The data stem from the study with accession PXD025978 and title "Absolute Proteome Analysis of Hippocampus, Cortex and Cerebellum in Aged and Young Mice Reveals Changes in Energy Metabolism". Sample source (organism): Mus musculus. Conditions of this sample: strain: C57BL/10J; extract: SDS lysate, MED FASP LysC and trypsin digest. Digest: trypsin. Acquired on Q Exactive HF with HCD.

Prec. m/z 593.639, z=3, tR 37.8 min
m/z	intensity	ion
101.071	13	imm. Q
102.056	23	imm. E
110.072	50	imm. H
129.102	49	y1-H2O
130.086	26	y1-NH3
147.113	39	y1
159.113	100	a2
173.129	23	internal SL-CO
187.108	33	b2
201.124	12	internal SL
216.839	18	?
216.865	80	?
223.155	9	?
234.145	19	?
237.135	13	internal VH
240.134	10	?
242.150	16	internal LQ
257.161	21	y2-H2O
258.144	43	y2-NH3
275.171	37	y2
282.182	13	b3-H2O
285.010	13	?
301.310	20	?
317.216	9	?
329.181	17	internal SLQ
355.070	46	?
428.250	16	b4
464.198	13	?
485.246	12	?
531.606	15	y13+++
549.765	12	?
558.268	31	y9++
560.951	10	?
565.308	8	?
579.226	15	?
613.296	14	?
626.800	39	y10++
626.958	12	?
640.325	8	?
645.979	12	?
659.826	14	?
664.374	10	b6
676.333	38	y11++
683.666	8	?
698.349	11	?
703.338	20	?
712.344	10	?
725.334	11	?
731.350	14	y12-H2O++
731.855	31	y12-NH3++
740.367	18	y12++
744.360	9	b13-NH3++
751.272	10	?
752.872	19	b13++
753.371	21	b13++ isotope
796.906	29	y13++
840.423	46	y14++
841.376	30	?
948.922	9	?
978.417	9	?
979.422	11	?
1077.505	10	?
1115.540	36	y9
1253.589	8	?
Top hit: VSLQVHPDRVEEDQK (confidence 0.99)
Chemical formula: C75H123N23O27
Theoretical neutral mass: 1777.8959 Da
Backbone bonds with an ion: 8 of 14
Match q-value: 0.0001